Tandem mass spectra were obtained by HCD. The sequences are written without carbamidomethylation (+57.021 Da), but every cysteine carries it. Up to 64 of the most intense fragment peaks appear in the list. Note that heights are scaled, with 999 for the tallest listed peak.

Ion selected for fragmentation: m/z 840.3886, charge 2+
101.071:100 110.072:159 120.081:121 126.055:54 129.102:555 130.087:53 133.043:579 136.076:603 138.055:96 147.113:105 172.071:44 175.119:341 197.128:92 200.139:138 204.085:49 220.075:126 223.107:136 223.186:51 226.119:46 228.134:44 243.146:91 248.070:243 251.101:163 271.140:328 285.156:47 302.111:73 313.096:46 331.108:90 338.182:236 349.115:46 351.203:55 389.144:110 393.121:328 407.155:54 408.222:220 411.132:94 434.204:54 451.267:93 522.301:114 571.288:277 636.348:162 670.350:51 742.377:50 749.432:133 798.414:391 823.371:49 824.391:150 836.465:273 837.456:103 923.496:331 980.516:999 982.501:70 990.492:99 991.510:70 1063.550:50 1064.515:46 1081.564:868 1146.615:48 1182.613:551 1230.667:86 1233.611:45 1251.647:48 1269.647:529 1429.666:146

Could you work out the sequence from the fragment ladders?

For precursor m/z 840.3886 and charge 2+: neutral mass 1678.763 Da.

Starting from water plus a proton (19.018), the y series reads from the C-terminus:
y1 175.119: +156.101 = R
y2 338.182: +163.063 = Y
y3 451.267: +113.085 = L/I
y4 522.301: +71.034 = A
y5 636.348: +114.047 = N
y6 749.432: +113.084 = L/I
y7 836.465: +87.033 = S
y8 923.496: +87.031 = S
y9 980.516: +57.020 = G
y10 1081.564: +101.048 = T
y11 1182.613: +101.049 = T
y12 1269.647: +87.034 = S
y13 1429.666: +160.019 = C(+57.02)
Step from the last y ion to MH+: 250.10 = a gap that could be S + Y

Here is the b series, read from the N-terminus and starting from a proton (1.007):
b2 251.101: +250.094 = a gap that could be S + Y
b3 411.132: +160.031 = C(+57.02)

The steps fix {250.094}CSTTGSSLNALYR, where a mass stands for residues that they leave open. L stands for leucine or isoleucine, which have the same mass.

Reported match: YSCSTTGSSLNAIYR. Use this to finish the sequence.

The gap of 250.094 is YS, calculated 250.095.
Its calculated mass is 1678.762 Da, and the precursor gives 1678.763.

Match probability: 0.99
Explained peaks: 133.043 [imm. C(cam)]; 136.076 [imm. Y]; 175.119 [y1]; 200.139 [internal LN-28]; 220.075 [internal SC-28]; 223.107 [a2]; 228.134 [internal LN]; 248.070 [internal SC]; 251.101 [b2]; 331.108 [internal CST-18]; 338.182 [y2]; 349.115 [internal CST]; 393.121 [b3-18]; 411.132 [b3]; 451.267 [y3]; 522.301 [y4]; 636.348 [y5]; 749.432 [y6]; 836.465 [y7]; 923.496 [y8]; 980.516 [y9]; 1063.550 [y10-18]; 1081.564 [y10]; 1182.613 [y11]; 1251.647 [y12-18]; 1269.647 [y12]; 1429.666 [y13]